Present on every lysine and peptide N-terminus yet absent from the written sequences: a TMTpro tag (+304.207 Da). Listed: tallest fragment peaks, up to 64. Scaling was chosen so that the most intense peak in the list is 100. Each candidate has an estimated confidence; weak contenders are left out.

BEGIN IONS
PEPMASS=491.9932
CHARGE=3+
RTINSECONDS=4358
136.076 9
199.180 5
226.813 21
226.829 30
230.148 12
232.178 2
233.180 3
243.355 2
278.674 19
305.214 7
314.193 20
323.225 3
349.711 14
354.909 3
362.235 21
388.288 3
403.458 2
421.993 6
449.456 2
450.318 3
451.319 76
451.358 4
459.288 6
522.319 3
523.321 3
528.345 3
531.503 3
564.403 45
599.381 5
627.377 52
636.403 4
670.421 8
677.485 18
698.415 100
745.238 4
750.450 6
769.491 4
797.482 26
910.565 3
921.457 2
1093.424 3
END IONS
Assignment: HLLELIK
Confidence in the match: weak, 40%
Runners-up: HILELLK (weak, 40%)
Observed mass: 1472.958 Da
Interpreted peaks (best match):
451.319,y1
564.403,y2
677.485,y3
797.482,b4
910.565,b5
769.491,a4
305.214,intact tag

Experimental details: Cleavage enzyme: trypsin. Acquisition instrument: Orbitrap Fusion Lumos.